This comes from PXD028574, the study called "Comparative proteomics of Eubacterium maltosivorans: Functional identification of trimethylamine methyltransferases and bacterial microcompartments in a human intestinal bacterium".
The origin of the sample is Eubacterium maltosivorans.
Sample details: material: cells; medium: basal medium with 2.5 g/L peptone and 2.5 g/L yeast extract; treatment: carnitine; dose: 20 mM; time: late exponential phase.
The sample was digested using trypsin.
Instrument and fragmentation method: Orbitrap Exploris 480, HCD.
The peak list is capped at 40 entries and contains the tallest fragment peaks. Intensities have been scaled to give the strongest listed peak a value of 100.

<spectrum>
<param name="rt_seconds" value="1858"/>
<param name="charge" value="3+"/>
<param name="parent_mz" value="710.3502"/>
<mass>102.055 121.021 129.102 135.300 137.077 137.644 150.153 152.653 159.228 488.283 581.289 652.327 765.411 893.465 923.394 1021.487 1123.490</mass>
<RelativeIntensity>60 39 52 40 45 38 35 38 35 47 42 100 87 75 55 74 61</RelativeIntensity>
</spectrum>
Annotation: y(5) = 581.289, y(6) +A = 652.327, y(7) +L = 765.411, y(8) +Q = 893.465, b(8) = 923.394, b(10) +EA = 1123.490, y(1)-H2O = 129.102, immonium E = 102.055
Best hit: KNMDVDGYEAIQLAYGDVK - strong
Calculated mass: 2128.0147 Da
Organism: Eubacterium maltosivorans
Observed mass: 2128.029 Da
Residues whose order the peaks leave open: K1-Y8, E9-A10, Y15-K19